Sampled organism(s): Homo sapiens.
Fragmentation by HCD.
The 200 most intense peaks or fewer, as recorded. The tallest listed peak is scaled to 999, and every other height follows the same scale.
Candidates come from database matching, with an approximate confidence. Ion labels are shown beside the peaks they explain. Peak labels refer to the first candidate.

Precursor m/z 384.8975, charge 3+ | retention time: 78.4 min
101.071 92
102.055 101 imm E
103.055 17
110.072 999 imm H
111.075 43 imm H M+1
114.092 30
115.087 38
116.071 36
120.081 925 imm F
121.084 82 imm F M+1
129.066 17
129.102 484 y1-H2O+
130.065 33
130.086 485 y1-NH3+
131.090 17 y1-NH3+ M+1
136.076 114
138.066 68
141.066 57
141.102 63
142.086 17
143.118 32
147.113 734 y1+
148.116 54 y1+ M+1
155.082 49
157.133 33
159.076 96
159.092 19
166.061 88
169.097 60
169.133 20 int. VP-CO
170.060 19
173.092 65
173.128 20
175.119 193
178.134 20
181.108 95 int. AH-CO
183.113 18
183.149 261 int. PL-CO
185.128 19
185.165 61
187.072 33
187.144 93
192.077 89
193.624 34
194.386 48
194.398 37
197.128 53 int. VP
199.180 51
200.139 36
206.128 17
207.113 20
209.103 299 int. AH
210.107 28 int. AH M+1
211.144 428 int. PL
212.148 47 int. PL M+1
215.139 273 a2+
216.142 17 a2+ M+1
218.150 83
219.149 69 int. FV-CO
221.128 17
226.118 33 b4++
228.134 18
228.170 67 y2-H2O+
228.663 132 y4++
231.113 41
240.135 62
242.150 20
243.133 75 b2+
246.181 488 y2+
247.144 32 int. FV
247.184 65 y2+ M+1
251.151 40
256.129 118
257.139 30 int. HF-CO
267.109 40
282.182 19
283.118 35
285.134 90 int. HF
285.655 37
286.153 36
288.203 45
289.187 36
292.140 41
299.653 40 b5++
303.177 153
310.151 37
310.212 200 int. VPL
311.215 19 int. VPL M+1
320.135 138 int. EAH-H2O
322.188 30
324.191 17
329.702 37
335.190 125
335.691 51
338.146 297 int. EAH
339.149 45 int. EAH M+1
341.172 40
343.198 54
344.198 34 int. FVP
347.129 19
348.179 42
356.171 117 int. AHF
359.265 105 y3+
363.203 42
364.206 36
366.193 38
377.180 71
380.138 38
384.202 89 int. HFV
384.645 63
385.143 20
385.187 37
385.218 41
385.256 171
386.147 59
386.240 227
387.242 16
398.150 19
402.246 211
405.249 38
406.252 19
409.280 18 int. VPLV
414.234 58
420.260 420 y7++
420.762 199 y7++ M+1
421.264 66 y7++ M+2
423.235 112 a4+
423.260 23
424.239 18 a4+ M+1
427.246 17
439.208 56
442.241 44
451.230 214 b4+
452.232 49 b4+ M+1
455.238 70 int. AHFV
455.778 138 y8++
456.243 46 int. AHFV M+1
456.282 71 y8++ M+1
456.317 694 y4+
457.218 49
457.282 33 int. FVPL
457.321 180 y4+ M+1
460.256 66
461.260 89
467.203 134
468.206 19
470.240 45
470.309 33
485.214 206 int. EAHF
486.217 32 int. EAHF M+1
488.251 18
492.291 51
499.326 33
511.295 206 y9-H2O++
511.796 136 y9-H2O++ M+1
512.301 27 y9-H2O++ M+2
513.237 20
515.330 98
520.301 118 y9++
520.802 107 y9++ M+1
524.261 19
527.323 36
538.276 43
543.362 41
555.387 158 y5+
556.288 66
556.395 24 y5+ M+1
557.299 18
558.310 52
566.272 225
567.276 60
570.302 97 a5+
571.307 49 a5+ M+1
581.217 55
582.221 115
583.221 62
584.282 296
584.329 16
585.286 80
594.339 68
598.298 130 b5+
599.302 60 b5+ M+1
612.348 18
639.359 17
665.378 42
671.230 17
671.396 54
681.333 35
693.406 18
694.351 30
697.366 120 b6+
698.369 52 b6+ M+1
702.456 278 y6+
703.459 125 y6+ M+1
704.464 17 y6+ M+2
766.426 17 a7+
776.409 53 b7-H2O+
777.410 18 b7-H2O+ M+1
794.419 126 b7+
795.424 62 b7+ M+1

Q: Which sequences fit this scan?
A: LEAHFVPLVK
Est. probability: 0.99
Also possible: n/a

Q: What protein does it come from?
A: Serine/threonine-protein phosphatase 2A 65 kDa regulatory subunit A alpha isoform (PPP2R1A, P30153), residues 124 to 133.

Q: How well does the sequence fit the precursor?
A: theoretical_mz=384.8974; error=+0.3 ppm.

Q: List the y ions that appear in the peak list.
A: y1, y2, y3, y4, y5, y6, y7, y8 and y9.